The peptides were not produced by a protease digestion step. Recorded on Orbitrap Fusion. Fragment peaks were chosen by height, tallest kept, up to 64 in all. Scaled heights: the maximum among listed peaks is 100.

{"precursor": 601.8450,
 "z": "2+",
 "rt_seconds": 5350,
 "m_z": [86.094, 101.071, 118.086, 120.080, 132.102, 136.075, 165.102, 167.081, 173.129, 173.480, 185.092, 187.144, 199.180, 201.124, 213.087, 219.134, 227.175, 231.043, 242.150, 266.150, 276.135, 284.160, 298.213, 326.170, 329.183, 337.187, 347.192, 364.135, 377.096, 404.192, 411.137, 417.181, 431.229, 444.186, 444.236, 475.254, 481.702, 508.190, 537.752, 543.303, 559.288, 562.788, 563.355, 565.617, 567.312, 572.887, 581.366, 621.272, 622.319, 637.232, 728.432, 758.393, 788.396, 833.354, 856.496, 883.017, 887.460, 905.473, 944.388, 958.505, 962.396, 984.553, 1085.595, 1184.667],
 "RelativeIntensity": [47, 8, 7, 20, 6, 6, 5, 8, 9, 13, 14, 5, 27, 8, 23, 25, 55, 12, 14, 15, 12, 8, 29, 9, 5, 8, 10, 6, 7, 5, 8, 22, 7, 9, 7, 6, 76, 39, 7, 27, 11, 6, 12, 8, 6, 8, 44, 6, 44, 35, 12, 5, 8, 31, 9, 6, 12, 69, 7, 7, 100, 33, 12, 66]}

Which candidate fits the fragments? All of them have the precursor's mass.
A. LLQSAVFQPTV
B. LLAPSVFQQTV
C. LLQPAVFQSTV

Answer: B
b and y ions matched in the spectrum: 5 for A, 13 for B and 5 for C.

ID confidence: very high, 99%
Fragment annotation: 86.09 imm. L/I, 101.07 imm. Q, 118.09 y1, 120.08 imm. F, 167.08 internal PS-H2O, 185.09 internal PS, 199.18 a2, 201.12 y2-H2O, 219.13 y2, 227.18 b2, 266.15 internal PSV-H2O, 276.14 internal FQ, 284.16 internal PSV, 298.21 b3, 329.18 y3-H2O, 347.19 y3, 404.19 internal FQQ, 431.23 internal PSVF, 475.25 y4, 559.29 internal PSVFQ, 563.36 b6-H2O, 581.37 b6, 622.32 y5, 728.43 b7, 856.50 b8, 887.46 y8-H2O, 905.47 y8, 958.51 y9-H2O, 984.55 b9, 1085.60 b10